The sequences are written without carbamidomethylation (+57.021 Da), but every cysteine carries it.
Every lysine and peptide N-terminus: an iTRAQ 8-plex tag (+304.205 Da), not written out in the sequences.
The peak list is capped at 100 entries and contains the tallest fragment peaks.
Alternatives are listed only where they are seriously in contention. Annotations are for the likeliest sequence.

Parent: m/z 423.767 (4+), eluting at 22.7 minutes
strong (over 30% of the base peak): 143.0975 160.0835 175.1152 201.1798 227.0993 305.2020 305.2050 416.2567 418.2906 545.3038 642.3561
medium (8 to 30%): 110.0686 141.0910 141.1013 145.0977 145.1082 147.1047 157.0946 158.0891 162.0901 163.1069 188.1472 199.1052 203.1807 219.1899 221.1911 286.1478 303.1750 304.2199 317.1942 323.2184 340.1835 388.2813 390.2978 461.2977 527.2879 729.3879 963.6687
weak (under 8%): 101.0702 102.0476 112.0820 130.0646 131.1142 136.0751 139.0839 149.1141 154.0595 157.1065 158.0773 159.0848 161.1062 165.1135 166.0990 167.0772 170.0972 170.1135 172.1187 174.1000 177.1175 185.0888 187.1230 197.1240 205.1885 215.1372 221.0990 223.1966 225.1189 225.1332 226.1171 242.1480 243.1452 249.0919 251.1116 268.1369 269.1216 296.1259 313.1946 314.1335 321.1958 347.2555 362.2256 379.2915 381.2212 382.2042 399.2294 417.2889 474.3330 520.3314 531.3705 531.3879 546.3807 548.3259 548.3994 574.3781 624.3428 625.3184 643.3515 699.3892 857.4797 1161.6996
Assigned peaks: y2 +QR 303.1750, y3 +I 416.2567, y4 +E 545.3038, y5 +P 642.3561, y6 +S 729.3879, y7 +K 1161.6996, b1 +I 418.2906, b2 +L 531.3879, b3 +K 963.6687, b5(2+) +SP 574.3781, y1-H2O 157.1065, y2-NH3 286.1478, y3-NH3 399.2294, y4-H2O 527.2879, y5-H2O 624.3428, y5-NH3 625.3184, a1 390.2978, SPE internal 314.1335, PEI internal 340.1835, immonium Q 101.0702
Putative IDs:
1. ILKSPEIQR (0.99)
PTMs: only the fixed ones
Molecular formula: C62[13C]14H134N20[15N]2O20
Bonds covered: 7 of 8
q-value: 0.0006
Protein: Large ribosomal subunit protein uL4 (Rpl4, Q9D8E6)
Residues: 292-300
Taxon: Mus musculus

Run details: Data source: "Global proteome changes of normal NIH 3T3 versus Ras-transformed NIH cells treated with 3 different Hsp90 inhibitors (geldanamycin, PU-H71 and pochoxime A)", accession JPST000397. The biological source of the sample is Mus musculus. The sample: material: cultured fibroblast cells; time: 24 h treatment; medium: DMEM with 10% fetal bovine serum; mixed in run: normal NIH-3T3 and Ras-transformed NIH-3T3 cells treated with vehicle (DMSO), geldanamycin, PU-H71 or pochoxime A. Protein digestion was performed with trypsin. Instrument for these spectra: TripleTOF 5600.